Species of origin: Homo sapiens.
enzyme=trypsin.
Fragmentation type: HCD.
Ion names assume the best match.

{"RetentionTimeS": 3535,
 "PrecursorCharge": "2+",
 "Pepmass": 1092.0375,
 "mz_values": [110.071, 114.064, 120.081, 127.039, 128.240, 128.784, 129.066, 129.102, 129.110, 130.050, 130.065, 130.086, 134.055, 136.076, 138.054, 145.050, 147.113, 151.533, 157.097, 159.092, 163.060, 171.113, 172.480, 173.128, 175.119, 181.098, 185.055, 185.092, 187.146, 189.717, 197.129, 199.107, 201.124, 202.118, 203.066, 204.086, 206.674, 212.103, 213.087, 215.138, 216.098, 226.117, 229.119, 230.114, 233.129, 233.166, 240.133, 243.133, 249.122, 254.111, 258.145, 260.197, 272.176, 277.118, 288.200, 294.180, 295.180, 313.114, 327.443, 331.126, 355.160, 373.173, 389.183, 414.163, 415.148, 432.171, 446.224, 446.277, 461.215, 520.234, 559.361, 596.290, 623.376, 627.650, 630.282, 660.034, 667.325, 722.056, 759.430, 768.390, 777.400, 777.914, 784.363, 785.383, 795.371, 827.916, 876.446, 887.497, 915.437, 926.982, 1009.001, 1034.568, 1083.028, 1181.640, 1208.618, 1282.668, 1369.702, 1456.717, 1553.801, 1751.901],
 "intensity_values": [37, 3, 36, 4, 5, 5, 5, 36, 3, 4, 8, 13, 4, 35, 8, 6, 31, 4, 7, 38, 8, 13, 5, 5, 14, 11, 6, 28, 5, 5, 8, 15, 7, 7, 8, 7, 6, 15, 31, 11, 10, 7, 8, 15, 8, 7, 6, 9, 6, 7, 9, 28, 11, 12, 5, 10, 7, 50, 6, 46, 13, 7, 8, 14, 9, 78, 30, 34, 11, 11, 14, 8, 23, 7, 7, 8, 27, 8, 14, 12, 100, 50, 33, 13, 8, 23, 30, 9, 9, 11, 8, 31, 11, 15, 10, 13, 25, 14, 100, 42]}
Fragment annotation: [(147.113, "y1 +K"), (260.197, "y2 +I"), (446.277, "y3 +W"), (559.361, "y4 +L"), (759.430, "y6 +AE"), (887.497, "y7 +Q"), (1034.568, "y8 +F"), (1181.640, "y9 +F"), (1282.668, "y10 +T"), (1369.702, "y11 +S"), (1553.801, "y13 +PS"), (777.400, "y13++"), (827.916, "y14++ +T"), (1751.901, "y15 +P"), (876.446, "y15++"), (926.982, "y16++ +T"), (203.066, "b2 +DS"), (331.126, "b3 +Q"), (432.171, "b4 +T"), (630.282, "b6 +PT"), (129.102, "y1-H2O"), (130.086, "y1-NH3"), (768.390, "y13-H2O++"), (185.055, "b2-H2O"), (313.114, "b3-H2O"), (414.163, "b4-H2O"), (415.148, "b4-NH3"), (1083.028, "p-H2O++"), (157.097, "int PS-CO"), (171.113, "int TP-CO"), (181.098, "int TP-H2O"), (185.092, "int PS"), (199.107, "int TP"), (202.118, "int QT-CO"), (212.103, "int QT-H2O"), (215.138, "int EL-CO"), (216.098, "int SQ"), (230.114, "int QT"), (243.133, "int EL"), (249.122, "int TF"), (373.173, "int TPSS"), (120.081, "Imm-F"), (159.092, "Imm-W")]
Possible identities: {"DSQTPTPSSTFFQAELWIK": 0.99}
Modifications: none | Molecular formula: C100H147N23O32 | Mass error: +1.0 ppm | Observed mass: 2182.060 Da